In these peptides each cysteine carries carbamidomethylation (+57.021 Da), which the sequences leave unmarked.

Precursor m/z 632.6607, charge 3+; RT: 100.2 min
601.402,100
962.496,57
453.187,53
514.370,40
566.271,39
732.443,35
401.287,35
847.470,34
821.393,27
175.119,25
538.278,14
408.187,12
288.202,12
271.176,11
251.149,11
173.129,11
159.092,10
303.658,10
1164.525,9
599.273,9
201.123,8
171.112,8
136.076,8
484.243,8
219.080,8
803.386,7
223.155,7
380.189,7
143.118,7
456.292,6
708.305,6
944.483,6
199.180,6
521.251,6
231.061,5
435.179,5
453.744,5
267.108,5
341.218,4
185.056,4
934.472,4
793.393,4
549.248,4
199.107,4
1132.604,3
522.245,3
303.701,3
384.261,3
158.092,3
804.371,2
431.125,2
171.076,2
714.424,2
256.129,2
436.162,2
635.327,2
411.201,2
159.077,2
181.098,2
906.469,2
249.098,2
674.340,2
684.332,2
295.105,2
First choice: WEHIPTGIDDMSIILR (confidence 99%)
Mods: none | Formula: C85H134N22O25S | Calculated mass: 1894.9611 Da | Intensity explained: 84% | Backbone bonds with an ion: 12 of 15 | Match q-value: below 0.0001 | Protein: Aspartokinase (IGS65_000050, A0AAX1K2Q1) | Neutral mass: 1894.960 Da
Matched peaks: 143.118 [int GI-CO] | 158.092 [y1-NH3] | 159.077 [int TG] | 159.092 [W immonium] | 171.112 [int GI] | 173.129 [int SI-CO] | 175.119 [y1] | 181.098 [int PT-H2O] | 199.107 [int PT] | 201.123 [int SI] | 219.080 [int MS] | 223.155 [int HI-CO] | 231.061 [int DD] | 249.098 [int EH-H2O] | 251.149 [int HI] | 256.129 [int PTG] | 267.108 [int EH] | 271.176 [y2-NH3] | 288.202 [y2] | 384.261 [y3-NH3] | 401.287 [y3] | 411.201 [b7 2+] | 435.179 [b3-H2O] | 453.187 [b3] | 484.243 [int PTGID] | 514.370 [y4] | 538.278 [a4] | 566.271 [b4] | 601.402 [y5] | 732.443 [y6] | 793.393 [a7] | 803.386 [b7-H2O] | 821.393 [b7] | 847.470 [y7] | 934.472 [b8] | 944.483 [y8-H2O] | 962.496 [y8] | 1132.604 [y10] | 1164.525 [b10]

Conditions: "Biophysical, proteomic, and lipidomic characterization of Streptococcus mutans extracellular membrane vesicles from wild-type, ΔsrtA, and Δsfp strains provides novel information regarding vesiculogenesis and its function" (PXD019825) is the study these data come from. The sample under study is from Streptococcus mutans serotype C. Sample conditions: material: cytoplasmic membrane; medium: Terleckyj defined medium; genotype: wild type. Proteins were digested with trypsin. For these measurements the instrument was Q Exactive HF.